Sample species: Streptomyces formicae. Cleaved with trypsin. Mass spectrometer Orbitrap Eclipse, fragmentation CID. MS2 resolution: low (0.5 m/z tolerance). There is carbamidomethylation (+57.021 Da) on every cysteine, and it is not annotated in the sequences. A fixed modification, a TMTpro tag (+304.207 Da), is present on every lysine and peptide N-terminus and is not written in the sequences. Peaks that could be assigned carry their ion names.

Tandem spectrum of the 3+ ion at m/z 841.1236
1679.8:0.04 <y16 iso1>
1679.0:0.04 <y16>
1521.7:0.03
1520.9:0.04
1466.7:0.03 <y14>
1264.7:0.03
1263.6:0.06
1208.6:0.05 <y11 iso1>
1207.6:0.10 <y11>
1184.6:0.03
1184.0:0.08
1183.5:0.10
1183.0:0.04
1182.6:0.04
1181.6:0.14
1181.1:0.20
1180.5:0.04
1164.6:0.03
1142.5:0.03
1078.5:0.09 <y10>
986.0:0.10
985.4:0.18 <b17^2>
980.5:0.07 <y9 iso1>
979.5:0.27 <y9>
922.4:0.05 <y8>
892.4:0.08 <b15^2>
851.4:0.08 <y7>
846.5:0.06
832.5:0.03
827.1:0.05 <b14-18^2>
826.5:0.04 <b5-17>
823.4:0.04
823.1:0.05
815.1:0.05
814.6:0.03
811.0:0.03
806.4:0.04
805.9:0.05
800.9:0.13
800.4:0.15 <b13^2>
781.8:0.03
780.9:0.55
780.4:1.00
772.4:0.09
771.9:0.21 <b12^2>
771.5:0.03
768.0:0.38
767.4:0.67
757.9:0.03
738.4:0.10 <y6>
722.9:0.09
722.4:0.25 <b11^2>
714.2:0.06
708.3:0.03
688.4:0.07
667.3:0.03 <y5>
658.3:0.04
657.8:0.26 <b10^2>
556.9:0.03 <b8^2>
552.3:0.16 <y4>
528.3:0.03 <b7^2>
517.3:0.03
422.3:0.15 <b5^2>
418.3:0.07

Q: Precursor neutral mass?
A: With 1.00728 as the proton mass, (m/z − 1.00728) × 3 = 2520.349 Da.

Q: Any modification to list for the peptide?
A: No.

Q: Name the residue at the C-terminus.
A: Arginine, written R.

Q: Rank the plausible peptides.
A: VRPADLVGSDEVGALADTYLR (99%)

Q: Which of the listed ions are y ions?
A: y4, y5, y6, y7, y8, y9, y10, y11, y14 and y16.

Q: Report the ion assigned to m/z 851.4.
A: The annotation at m/z 851.4 is y7, which stands for the last 7 residues (LADTYLR), charge 1+.

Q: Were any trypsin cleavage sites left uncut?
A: Zero missed sites.

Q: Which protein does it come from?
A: Transcriptional regulator, ArsR family (KY5_0481c, A0A291Q1A0), residues 103 to 123.